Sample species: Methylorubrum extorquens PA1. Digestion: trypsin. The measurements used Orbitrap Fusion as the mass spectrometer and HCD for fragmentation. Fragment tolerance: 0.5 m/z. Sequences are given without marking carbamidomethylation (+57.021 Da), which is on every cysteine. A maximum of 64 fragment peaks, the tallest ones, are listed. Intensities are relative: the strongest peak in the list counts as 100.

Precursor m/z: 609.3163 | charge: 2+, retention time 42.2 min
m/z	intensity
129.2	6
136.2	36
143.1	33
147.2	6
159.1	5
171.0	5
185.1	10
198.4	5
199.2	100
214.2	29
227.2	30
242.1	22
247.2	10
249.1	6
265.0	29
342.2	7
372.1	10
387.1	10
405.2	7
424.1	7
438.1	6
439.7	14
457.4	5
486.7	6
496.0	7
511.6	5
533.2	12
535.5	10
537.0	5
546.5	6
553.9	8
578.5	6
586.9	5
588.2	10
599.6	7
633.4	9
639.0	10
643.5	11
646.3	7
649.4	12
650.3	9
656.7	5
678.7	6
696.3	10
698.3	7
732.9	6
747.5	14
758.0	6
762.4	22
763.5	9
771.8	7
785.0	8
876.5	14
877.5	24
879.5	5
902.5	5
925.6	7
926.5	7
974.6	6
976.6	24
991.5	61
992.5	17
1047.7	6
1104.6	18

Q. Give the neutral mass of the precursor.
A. 1216.618 Da; that is (m/z − 1.00728) times 2.

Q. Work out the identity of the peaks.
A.
  147.2 y1 +K
  405.2 y3 +EE
  533.2 y4 +Q
  646.3 y5 +L
  747.5 y6 +T
  876.5 y7 +E
  991.5 y8 +D
  1104.6 y9 +L
  227.2 b2 +LL
  342.2 b3 +D
  129.2 y1-H2O
  925.6 b8-NH3
  199.2 a2
  992.5 y8 13C

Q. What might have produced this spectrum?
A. LLDETLQEEK [99%]

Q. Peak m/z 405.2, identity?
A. m/z 405.2 corresponds to y3, i.e. the last 3 residues (EEK), charge 1+.

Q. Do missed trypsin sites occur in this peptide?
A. It has none.

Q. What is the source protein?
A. Ferritin-like domain-containing protein (KEC54_20385, A0AAX3WBF3), residues 136 to 145; number of other genes with the same peptide: 2.

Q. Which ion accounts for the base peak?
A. m/z 199.2 is a2: the first 2 residues (LL), charge 1+, minus CO.